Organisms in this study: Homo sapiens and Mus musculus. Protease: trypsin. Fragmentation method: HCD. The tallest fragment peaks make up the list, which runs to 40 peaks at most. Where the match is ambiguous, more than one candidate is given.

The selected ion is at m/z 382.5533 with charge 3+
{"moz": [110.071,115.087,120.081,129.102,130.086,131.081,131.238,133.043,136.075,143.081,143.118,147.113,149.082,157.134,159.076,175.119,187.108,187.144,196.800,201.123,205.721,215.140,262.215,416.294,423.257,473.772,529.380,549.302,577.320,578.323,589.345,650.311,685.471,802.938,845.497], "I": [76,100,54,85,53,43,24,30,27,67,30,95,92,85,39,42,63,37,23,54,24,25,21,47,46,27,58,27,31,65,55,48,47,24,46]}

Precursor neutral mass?
(m/z − 1.00728) × 3 = 1144.638 Da.

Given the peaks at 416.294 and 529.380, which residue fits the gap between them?
That is a gap of 113.086, so it matches leucine or isoleucine (L/I) (residue mass 113.084).

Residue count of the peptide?
Residue count: 11.

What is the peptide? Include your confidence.
AAGTC(+57.02)GVLLRK
How sure: 99%

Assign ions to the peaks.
{"115.087": "a2", "147.113": "y1", "129.102": "y1-H2O", "143.081": "b2", "529.380": "y4", "130.086": "y1-NH3", "416.294": "y3", "685.471": "y6", "423.257": "y7^2+", "845.497": "y7", "133.043": "Imm-C(cam)", "473.772": "y8^2+"}

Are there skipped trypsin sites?
1 (after R10).

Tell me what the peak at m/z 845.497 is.
The signal at m/z 845.497 is annotated y7: the last 7 residues (CGVLLRK), charge 1+.

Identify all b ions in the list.
b2.

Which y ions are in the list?
y1, y3, y4, y6, y7 and y8.